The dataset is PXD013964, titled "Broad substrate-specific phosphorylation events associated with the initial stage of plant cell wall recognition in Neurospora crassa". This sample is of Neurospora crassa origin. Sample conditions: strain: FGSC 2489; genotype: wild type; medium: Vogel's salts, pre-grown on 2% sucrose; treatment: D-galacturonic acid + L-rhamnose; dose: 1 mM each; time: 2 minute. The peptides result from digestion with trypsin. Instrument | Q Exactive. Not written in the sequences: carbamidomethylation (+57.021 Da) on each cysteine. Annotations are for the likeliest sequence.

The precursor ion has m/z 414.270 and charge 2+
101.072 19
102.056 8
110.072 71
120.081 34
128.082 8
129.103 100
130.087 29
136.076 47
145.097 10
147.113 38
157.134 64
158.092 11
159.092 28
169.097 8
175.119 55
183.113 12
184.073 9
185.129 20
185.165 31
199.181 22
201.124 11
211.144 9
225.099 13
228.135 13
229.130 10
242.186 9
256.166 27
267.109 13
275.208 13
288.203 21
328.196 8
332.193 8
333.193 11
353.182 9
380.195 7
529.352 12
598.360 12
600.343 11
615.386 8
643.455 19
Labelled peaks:
- 147.113: y1
- 615.386: y5
- 129.103: y1-H2O
- 130.087: y1-NH3
- 598.360: y5-NH3
- 185.165: a2
- 101.072: imm(Q)
Assignment: VIQQLVK
Assignment confidence: fairly high, 90%
Modified residues: none
Explained intensity: 27%
Bond coverage: 2 of 6
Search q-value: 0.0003
Protein's organism: Neurospora crassa
Precursor neutral mass: 826.525 Da
Residues the ladder does not order: V1-I2, Q3-V6